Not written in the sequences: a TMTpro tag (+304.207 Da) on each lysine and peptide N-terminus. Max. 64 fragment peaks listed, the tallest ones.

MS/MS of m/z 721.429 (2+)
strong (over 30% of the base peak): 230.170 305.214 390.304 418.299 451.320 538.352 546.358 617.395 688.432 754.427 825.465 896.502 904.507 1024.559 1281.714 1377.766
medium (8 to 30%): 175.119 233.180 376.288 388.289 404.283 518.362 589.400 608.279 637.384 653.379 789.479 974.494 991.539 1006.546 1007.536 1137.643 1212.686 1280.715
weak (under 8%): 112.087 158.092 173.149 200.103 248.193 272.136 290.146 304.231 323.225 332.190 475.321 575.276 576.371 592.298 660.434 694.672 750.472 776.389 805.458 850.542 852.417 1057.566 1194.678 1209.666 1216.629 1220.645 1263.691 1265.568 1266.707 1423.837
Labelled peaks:
ion	m/z
y(1)	451.320
y(2)	538.352
y(3)	653.379
y(4)	754.427
y(5)	825.465
y(6)	896.502
y(7)	1024.559
b(1)	418.299
b(2)	546.358
b(3)	617.395
b(4)	688.432
b(5)	789.479
b(6)	904.507
b(7)	991.539
y(7)-H2O	1006.546
y(7)-NH3	1007.536
a(1)	390.304
a(2)	518.362
a(3)	589.400
a(4)	660.434
int QA	200.103
tag ion	305.214
Best hit: IQAATDSK, probability 0.99
Modified residues: only the fixed ones | Formula: C50[13C]14H110N12[15N]4O20 | Intensity explained: 64% | Bonds covered: 7 of 7 | Protein: Cell surface hyaluronidase (Cemip2, Q5FWI3) | Residues: 1154-1161 | Measured neutral mass: 1440.843 Da | Order not fixed by the main ion series: none

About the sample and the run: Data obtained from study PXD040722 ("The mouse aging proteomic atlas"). Sample: Mus musculus. Digestion of the proteins employed trypsin. The instrument in this experiment was Orbitrap Fusion Lumos.